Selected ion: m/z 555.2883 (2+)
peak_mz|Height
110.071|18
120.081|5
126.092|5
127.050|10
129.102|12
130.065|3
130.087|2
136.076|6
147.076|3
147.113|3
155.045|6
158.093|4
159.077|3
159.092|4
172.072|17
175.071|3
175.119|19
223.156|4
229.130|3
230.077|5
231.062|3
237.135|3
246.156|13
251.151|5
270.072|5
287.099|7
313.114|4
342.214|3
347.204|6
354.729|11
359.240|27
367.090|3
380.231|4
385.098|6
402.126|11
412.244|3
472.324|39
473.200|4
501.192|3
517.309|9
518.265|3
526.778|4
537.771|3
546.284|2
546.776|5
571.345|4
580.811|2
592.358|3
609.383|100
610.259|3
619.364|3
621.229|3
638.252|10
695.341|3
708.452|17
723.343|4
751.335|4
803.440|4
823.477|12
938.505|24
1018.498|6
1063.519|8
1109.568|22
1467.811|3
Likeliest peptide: GNDDVHIIAR
Match confidence: almost certain, 99%
PTMs: none
Chemical formula: C46H76N16O16
Precursor mass error: -0.4 ppm
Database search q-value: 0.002
Protein's organism: Homo sapiens
Neutral mass: 1108.562 Da
Peptide ends: one end was not made by the enzyme
Fragment ions:
609.383: y5
472.324: y4
359.240: y3
938.505: y8
1109.568: parent
175.119: y1
110.071: imm H
708.452: y6
172.072: b2
246.156: y2
823.477: y7
354.729: y6 2+
402.126: b4
638.252: b6
287.099: b3
385.098: b4-NH3
155.045: b2-NH3
546.776: parent-NH3 2+
230.077: ND internal
251.151: HI internal
270.072: b3-NH3
223.156: HI-CO internal
526.778: y9 2+
723.343: a7
473.200: a5
158.093: y1-NH3
751.335: b7
621.229: b6-NH3
412.244: y7 2+
229.130: y2-NH3
610.259: a6
237.135: VH internal
518.265: y9-NH3 2+
592.358: y5-NH3
501.192: b5
231.062: DD internal
342.214: y3-NH3
546.284: parent-H2O 2+

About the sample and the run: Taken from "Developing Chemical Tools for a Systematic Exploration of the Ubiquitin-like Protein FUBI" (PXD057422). The sample derives from Homo sapiens. The sample: strain: HEK293T; material: cell lysate pulldown; extract: neutravidin affinity pulldown. Enzyme: trypsin. Measured on Orbitrap Exploris 480. Where isotope peaks gave a fragment's charge, it was converted to its singly charged m/z.